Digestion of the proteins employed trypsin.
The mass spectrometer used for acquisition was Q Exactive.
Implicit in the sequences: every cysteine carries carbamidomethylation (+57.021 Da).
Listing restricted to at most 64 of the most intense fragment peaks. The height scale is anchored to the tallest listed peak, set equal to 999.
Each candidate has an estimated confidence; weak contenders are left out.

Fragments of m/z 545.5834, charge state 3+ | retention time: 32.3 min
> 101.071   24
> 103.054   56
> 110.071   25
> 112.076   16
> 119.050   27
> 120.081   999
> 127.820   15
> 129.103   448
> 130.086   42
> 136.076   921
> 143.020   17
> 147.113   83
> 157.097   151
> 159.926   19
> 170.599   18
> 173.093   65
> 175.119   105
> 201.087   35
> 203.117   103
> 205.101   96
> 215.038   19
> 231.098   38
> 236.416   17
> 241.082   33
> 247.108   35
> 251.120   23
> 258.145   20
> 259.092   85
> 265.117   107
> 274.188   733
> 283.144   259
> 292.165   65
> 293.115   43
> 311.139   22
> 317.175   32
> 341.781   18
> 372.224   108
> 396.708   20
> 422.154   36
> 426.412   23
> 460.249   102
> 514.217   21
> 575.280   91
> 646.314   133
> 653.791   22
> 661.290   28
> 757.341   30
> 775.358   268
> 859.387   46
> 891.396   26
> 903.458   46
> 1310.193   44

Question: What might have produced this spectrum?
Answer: FYEEYKEADADVR
Confidence: firm
Competing matches: nothing close

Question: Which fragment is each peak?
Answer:
y1: 175.119
y2: 274.188
y4: 460.249
y5: 575.280
y6: 646.314
y7: 775.358
y8: 903.458
b2: 311.139
y7-H2O: 757.341
y11-H2O²⁺: 653.791
a2: 283.144
int EA-CO: 173.093
int EA: 201.087
int EE-CO: 231.098
int EE-H2O: 241.082
int KE: 258.145
int EE: 259.092
int YE-CO: 265.117
int YK: 292.165
int YE: 293.115
int YEE: 422.154
Imm-F: 120.081
Imm-Y: 136.076

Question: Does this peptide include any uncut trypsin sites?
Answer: Total missed: 1 (after K6).

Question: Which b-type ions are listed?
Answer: b2.

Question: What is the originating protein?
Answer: Uncharacterized protein (TPE_1133, S6A8D3, Treponema pedis), residues 349 to 361.